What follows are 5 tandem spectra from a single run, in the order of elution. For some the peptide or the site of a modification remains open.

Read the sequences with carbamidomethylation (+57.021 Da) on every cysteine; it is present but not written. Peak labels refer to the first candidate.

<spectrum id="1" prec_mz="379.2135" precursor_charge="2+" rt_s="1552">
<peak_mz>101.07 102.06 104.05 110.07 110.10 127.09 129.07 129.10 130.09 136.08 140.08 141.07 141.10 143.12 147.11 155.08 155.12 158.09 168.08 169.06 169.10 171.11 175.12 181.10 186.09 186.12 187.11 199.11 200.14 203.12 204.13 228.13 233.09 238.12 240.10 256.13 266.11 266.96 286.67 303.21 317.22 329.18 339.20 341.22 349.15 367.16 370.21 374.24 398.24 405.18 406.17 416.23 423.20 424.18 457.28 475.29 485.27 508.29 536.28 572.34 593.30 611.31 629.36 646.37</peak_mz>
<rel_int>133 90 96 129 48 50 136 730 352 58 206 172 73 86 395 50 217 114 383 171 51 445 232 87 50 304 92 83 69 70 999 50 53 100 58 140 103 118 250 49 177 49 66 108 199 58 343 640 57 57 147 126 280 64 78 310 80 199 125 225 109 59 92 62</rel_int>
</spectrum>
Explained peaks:
y1 +K 147.11
y2 +G 204.13
y3 +L 317.22
y4 +G 374.24
y5 +T 475.29
y6 +P 572.34
y6^2+ 286.67
y7 +G 629.36
b2 +QG 186.09
b7 611.31
y1-H2O 129.10
y1-NH3 130.09
y2-H2O 186.12
y2-NH3 187.11
y5-H2O 457.28
b2-H2O 168.08
b2-NH3 169.06
b3-NH3 266.11
b4-NH3 367.16
b5-H2O 423.20
b5-NH3 424.18
b6-H2O 536.28
b7-H2O 593.30
a1 101.07
a2 158.09
precursor-H2O^2+ 370.21
GP-CO internal 127.09
GL-CO internal 143.12
GP internal 155.08
GL internal 171.11
PT-H2O internal 181.10
PT internal 199.11
GLG internal 228.13
GPT-H2O internal 238.12
GPT internal 256.13
TGLG internal 329.18
Likeliest peptide: QGPTGLGK
Probability correct: 99%
Other contenders: none
Modifications: none
Error: -0.7 ppm
Matched intensity: 72%

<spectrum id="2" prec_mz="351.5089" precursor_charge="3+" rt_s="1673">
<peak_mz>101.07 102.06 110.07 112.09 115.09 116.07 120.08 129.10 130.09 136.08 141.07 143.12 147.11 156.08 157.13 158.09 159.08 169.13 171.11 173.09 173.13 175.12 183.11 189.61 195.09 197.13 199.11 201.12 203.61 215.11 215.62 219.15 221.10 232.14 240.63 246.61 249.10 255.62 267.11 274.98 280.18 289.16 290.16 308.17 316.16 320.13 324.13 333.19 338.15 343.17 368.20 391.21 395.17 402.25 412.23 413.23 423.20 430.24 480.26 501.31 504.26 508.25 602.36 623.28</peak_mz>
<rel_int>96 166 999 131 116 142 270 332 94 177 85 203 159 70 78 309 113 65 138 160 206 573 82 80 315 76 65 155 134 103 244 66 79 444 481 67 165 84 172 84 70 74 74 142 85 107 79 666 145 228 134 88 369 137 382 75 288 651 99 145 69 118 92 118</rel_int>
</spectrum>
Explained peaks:
y1 +R 175.12
y2 +G 232.14
y3 +T 333.19
y4 +P 430.24
y4^2+ 215.62
b3 +AEH 338.15
b4 +G 395.17
b5 +I 508.25
b6 +D 623.28
y1-NH3 158.09
y2-NH3 215.11
y3-NH3 316.16
y4-H2O 412.23
b3-H2O 320.13
a2 173.09
a5 480.26
TG-H2O internal 141.07
GI-CO internal 143.12
TG internal 159.08
GI internal 171.11
HG internal 195.09
PT internal 199.11
EH-H2O internal 249.10
EH internal 267.11
HGI internal 308.17
EHG internal 324.13
HGID internal 423.20
immonium E 102.06
immonium H 110.07
immonium R-NH3 112.09
Likeliest peptide: AEHGIDPTGR
Probability correct: 99%
Other contenders: none
Modifications: none
Error: +0.2 ppm
Matched intensity: 64%

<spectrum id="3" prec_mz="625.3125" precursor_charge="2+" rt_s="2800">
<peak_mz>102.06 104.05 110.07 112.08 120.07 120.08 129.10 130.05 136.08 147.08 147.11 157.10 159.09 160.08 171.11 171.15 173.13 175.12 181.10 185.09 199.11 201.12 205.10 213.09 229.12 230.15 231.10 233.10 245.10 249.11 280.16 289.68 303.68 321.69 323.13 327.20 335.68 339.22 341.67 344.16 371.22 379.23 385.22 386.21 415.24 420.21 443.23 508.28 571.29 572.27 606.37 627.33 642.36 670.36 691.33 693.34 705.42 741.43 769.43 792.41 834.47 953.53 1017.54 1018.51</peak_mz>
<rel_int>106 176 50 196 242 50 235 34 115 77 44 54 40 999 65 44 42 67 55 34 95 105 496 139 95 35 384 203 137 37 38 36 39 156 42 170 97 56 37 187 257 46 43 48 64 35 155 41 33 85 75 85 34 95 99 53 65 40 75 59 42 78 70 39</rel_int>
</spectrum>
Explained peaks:
y1 +T 120.07
y2 +E 249.11
y6 691.33
y9 +PTK 1017.54
b2 +MT 233.10
y1-H2O 102.06
y2-H2O 231.10
y6-CH4SO 627.33
y9-CH4SO 953.53
a2 205.10
PTK internal 327.20
PM(+15.99)V internal 344.16
PM(+15.99)VV internal 443.23
PTKPM(+15.99) internal 571.29
PTKPM(+15.99)V internal 670.36
immonium M 104.05
Likeliest peptide: MTPTKPM(+15.99)VVET
Probability correct: 30%
Other contenders: none

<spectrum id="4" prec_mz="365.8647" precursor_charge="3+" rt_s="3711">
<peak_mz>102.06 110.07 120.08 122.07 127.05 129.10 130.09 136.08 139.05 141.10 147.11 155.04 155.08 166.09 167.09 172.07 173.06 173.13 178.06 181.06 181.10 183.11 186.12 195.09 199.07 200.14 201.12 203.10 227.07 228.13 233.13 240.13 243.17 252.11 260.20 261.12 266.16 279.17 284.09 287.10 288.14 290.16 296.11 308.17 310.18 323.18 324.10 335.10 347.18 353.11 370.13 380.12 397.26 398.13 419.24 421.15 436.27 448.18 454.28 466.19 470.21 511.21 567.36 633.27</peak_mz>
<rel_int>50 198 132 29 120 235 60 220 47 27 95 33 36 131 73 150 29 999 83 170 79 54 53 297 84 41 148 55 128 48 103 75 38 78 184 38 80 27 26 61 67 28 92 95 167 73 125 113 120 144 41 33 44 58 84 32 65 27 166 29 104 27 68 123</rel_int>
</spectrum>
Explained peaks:
y2 +KL 260.20
y3 +H 397.26
y4 +G 454.28
y5 +L 567.36
y2-NH3 243.17
y4-H2O 436.27
b2-H2O 227.07
b3-H2O 284.09
b4-H2O 398.13
b5-H2O 511.21
a1 102.06
immonium H 110.07
Likeliest peptide: EDGNILGHKL
Probability correct: 90%
Other contenders: none
Modifications: none
Error: +0.2 ppm
Matched intensity: 16%

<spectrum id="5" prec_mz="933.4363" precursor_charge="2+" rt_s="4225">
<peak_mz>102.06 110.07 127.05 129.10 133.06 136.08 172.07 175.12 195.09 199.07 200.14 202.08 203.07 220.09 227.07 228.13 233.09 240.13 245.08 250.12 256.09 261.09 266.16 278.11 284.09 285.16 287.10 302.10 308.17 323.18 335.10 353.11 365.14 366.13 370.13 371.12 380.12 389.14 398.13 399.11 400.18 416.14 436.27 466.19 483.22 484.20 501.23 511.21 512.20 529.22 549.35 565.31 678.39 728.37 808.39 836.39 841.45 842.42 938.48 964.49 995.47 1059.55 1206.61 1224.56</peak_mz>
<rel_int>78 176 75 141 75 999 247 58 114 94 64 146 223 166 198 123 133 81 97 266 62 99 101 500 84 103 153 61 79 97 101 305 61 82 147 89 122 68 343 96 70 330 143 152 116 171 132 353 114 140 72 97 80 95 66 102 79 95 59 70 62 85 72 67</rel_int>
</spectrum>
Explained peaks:
y2 +NS 220.09
y10 1224.56
b2 +ED 245.08
b3 +G 302.10
b4 +N 416.14
b5 +I 529.22
b8 +LGH 836.39
b9 +K 964.49
b11 +LE 1206.61
y2-H2O 202.08
y2-NH3 203.07
y3-H2O 365.14
y3-NH3 366.13
b2-H2O 227.07
b3-H2O 284.09
b4-H2O 398.13
b4-NH3 399.11
b5-H2O 511.21
b5-NH3 512.20
b10-H2O 1059.55
a1 102.06
a5 501.23
a8 808.39
GN internal 172.07
GH internal 195.09
NI-CO internal 200.14
NI internal 228.13
YN-CO internal 250.12
HK internal 266.16
YN internal 278.11
GNI internal 285.16
DGN internal 287.10
LGH internal 308.17
GHK internal 323.18
DGNI internal 400.18
LGHK internal 436.27
immonium H 110.07
immonium Y 136.08
Likeliest peptide: EDGNILGHKLEYNYNS
Probability correct: 99%
Other contenders: none
Modifications: none
Error: -0.6 ppm
Matched intensity: 70%

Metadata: Biological source: Arabidopsis thaliana. Recorded for this sample: genotype: FER-GFP transgenic; treatment: FER-GFP pull-down. Protease used: trypsin. Fragment spectra were generated by HCD and measured on Q Exactive Plus.